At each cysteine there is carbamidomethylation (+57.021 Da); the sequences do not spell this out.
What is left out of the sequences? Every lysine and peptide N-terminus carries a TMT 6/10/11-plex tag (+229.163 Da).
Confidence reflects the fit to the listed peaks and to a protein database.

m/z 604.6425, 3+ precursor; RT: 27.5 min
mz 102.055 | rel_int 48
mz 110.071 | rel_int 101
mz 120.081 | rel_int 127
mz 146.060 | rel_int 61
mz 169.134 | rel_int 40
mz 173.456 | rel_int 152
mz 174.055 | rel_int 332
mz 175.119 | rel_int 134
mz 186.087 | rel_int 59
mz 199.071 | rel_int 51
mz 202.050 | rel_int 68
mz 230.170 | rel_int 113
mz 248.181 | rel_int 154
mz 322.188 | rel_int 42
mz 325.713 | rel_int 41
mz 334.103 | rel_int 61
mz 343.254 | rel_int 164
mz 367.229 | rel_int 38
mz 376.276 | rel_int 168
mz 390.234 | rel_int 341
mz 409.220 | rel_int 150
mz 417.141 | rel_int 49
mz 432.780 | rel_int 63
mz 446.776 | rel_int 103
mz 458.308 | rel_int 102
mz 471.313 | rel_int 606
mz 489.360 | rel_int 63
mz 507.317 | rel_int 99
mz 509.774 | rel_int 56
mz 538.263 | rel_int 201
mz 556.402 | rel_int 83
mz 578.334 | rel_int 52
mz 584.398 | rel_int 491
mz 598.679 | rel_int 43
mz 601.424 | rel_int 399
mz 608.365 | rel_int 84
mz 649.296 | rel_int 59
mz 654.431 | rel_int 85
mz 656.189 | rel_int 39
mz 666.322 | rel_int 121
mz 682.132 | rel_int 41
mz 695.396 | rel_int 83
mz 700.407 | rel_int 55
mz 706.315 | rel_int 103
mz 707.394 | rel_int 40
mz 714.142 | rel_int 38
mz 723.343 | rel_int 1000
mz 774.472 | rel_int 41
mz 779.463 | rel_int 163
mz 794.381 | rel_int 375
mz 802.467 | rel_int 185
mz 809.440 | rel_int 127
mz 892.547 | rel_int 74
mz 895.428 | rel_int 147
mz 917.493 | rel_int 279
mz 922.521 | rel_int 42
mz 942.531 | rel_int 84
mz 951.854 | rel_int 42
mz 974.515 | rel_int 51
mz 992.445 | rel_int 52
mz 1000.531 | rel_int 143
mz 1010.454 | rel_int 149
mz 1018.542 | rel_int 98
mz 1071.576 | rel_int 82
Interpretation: LQIW[Dioxidation]DTAGQESFR
Reliability: 0.90
Modifications: dioxidation on W4
Elemental formula: C77[13C]4H123N20[15N]O26
Theoretical neutral mass: 1810.9053 Da
Matched intensity: 59%
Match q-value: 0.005
Observed mass: 1810.906 Da
Order taken from the database: none
Identified fragments:
y1: 175.12
y2: 322.19
y3: 409.22
y4: 538.26
y5: 666.32
y6: 723.34
y7: 794.38
y8: 895.43
y9: 1010.45
b1: 343.25
b2: 471.31
b3: 584.40
b4: 802.47
b5: 917.49
b6: 1018.54
y5-17: 649.30
y6-17: 706.32
y9-18: 992.45
b6-18: 1000.53
b7-18: 1071.58
a3: 556.40
a4: 774.47
internal GQ: 186.09
internal W[Dioxidation]D: 334.10
imm E: 102.06
imm F: 120.08
cleaved tag: 230.17

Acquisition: The specimen is from Homo sapiens. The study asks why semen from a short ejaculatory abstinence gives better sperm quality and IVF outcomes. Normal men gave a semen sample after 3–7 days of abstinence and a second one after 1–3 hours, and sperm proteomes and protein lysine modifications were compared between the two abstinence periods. Sample details: material: sperm from semen; clinical group: normal. Proteolysis: trypsin. These are HCD spectra acquired on Orbitrap Fusion.